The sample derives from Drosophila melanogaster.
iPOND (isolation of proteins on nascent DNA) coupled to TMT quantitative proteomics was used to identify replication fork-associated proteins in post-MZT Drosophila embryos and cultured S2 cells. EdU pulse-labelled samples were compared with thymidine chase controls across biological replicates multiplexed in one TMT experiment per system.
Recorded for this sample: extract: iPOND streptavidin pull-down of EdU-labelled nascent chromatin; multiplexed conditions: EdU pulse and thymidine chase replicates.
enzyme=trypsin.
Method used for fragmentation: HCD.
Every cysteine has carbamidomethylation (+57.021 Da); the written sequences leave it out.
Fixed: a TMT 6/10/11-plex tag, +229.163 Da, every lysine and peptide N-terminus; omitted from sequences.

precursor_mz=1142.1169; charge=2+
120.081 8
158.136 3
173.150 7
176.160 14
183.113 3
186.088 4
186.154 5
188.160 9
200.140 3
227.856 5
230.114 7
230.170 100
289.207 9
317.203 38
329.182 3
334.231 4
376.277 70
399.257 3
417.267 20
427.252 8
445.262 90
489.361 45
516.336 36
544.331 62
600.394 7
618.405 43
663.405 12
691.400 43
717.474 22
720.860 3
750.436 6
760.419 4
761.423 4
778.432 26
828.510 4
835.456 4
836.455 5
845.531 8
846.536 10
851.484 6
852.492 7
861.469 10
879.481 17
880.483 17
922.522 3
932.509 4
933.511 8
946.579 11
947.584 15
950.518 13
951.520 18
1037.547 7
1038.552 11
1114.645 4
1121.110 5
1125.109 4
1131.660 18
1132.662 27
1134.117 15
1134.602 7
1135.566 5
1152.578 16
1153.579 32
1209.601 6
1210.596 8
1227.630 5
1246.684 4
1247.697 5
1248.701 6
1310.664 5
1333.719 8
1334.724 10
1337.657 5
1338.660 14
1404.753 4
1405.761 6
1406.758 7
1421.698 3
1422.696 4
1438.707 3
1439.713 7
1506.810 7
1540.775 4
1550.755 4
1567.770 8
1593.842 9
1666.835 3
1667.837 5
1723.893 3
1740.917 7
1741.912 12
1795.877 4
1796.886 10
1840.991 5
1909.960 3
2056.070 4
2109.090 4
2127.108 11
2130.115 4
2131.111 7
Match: SQVFSTASDGQTQVEIK (0.99)
Modifications: only the fixed ones
Precursor error: +1.4 ppm
Share of listed intensity explained: 69%
Bond coverage: 16 of 16
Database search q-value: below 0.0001
Species: Drosophila melanogaster
Observed mass: 2282.219 Da
Order not fixed by the main ion series: none
Peak annotations: 376.277 = y1 | 489.361 = y2 | 618.405 = y3 | 717.474 = y4 | 845.531 = y5 | 946.579 = y6 | 1131.660 = y8 | 1246.684 = y9 | 1333.719 = y10 | 1404.753 = y11 | 317.203 = b1 | 445.262 = b2 | 544.331 = b3 | 691.400 = b4 | 778.432 = b5 | 879.481 = b6 | 950.518 = b7 | 1037.547 = b8 | 1152.578 = b9 | 1209.601 = b10 | 1337.657 = b11 | 1438.707 = b12 | 600.394 = y3-18 | 828.510 = y5-17 | 427.252 = b2-18 | 760.419 = b5-18 | 861.469 = b6-18 | 932.509 = b7-18 | 289.207 = a1 | 417.267 = a2 | 516.336 = a3 | 663.405 = a4 | 750.436 = a5 | 851.484 = a6 | 922.522 = a7 | 186.088 = internal GQ | 230.114 = internal QT | 329.182 = internal TQV | 120.081 = imm F | 230.170 = cleaved tag | 880.483 = b6 iso1 | 1210.596 = b10 iso1 | 1247.697 = y9 iso1 | 1248.701 = y9 iso2 | 1334.724 = y10 iso1 | 1405.761 = y11 iso1 | 1406.758 = y11 iso2